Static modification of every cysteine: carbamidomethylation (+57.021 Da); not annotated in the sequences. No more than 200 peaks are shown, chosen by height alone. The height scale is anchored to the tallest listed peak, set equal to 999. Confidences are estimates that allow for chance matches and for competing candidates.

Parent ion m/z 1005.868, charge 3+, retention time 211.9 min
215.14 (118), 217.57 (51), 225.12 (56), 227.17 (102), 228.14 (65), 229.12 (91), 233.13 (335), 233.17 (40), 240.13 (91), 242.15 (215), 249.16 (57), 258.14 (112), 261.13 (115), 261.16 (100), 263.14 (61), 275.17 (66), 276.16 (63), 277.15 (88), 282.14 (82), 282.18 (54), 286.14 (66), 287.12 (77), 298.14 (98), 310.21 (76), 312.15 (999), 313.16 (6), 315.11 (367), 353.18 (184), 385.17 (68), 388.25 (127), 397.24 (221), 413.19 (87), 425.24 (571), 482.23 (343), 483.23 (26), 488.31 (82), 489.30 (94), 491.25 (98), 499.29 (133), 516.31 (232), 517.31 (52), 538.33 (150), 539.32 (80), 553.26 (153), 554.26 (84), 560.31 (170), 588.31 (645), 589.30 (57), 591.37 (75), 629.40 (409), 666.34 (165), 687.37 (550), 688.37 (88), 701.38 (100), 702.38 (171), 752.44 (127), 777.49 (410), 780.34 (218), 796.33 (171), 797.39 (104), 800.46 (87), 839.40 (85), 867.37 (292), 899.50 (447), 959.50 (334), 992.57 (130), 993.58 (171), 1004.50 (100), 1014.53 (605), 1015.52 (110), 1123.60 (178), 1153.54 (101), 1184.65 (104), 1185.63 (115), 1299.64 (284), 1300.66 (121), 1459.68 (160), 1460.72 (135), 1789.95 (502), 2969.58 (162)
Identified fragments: y2 +QK (275.17) | y3 +L (388.25) | y4 +Q (516.31) | y5 +L (629.40) | y8 +YSI (992.57) | y9 +M (1123.60) | b2 +II (227.17) | b5 +PVD (538.33) | y2-NH3 (258.14) | y4-NH3 (499.29) | y4 13C (517.31)
Sequences that fit:
* IIPVDIYVPGCPPSAEALMYSILQLQK, 90%
Elemental formula: C139H223N31O39S2
Intensity explained: 12%
From protein: Putative nadh-plastoquinone oxidoreductase (G4V5Q1)
Residues: 167-193

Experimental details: The biological source of the sample is Schistosoma mansoni. Sample conditions: material: male head; time: adult, 45 days after mouse infection; sex: male. The digestion used trypsin.